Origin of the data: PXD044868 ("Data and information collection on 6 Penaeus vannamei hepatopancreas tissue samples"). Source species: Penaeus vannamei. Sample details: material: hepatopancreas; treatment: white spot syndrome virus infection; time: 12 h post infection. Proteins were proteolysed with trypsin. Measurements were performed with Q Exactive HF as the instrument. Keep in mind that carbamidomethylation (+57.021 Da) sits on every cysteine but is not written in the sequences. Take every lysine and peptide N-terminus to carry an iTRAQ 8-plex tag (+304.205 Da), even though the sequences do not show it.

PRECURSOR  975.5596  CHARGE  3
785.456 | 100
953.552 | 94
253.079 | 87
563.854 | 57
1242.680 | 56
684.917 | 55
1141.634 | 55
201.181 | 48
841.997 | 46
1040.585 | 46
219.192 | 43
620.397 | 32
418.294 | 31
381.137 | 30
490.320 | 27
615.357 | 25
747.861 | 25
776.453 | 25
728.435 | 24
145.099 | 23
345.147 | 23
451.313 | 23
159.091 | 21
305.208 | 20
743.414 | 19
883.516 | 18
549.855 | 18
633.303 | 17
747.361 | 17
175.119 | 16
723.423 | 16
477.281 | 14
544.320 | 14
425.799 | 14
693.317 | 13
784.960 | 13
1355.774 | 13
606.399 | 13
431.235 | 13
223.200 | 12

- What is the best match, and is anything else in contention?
  LKEFIESNLTTSPLQALQQR [0.99]

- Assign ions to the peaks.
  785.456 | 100 [b_8++]
953.552 | 94 [y_8]
253.079 | 87 [?]
563.854 | 57 [b_4++]
1242.680 | 56 [y_11]
684.917 | 55 [b_6++]
1141.634 | 55 [y_10]
201.181 | 48 [?]
841.997 | 46 [b_9++]
1040.585 | 46 [y_9]
219.192 | 43 [?]
620.397 | 32 [b_5++]
418.294 | 31 [b_1]
381.137 | 30 [?]
490.320 | 27 [b_3++]
615.357 | 25 [y_5]
747.861 | 25 [?]
776.453 | 25 [b_8-H2O++]
728.435 | 24 [b_7++]
145.099 | 23 [?]
345.147 | 23 [?]
451.313 | 23 [?]
159.091 | 21 [?]
305.208 | 20 [?]
743.414 | 19 [y_6]
883.516 | 18 [b_10-H2O++]
549.855 | 18 [?]
633.303 | 17 [?]
747.361 | 17 [?]
175.119 | 16 [y_1]
723.423 | 16 [?]
477.281 | 14 [y_8++]
544.320 | 14 [y_4]
425.799 | 14 [b_2++]
693.317 | 13 [?]
784.960 | 13 [?]
1355.774 | 13 [y_12]
606.399 | 13 [?]
431.235 | 13 [y_3]
223.200 | 12 [?]

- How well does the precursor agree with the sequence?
  Against the calculated m/z of 975.5604, the error is -0.8 ppm.

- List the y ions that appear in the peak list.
  y1, y3, y4, y5, y6, y8, y9, y10, y11 and y12.